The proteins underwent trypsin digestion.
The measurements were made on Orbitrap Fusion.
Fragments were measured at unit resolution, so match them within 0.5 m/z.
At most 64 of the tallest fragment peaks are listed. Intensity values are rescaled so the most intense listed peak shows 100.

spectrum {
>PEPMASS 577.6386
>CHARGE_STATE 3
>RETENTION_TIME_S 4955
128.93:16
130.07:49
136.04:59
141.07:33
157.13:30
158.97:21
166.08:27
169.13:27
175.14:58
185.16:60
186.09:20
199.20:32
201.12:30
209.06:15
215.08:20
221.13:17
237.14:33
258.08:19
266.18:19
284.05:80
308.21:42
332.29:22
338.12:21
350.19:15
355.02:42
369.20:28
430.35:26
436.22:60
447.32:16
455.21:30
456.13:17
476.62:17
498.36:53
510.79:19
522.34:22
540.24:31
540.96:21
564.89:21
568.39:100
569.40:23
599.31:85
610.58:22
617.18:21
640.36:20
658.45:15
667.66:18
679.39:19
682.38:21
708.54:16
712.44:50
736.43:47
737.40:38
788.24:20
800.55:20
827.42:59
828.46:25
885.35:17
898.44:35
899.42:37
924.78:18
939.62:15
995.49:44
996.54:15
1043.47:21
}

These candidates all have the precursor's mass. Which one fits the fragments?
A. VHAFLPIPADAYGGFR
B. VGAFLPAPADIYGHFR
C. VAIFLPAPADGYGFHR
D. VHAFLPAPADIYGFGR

VHAFLPAPADIYGFGR, candidate D.

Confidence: almost certain, 99%
Fragment ions: Imm-Y (136.04), y1-H2O (157.13), y1 (175.14), a2 (209.06), y2-NH3 (215.08), b2 (237.14), b3 (308.21), b7 2+ (369.20), y4 (436.22), b4 (455.21), y9 2+ (498.36), b5 (568.39), b5 M+1 (569.40), y5 (599.31), y6 (712.44), b7 (736.43), y7 (827.42), y7 M+1 (828.46), y8 (898.44), y9 (995.49), y9 M+1 (996.54)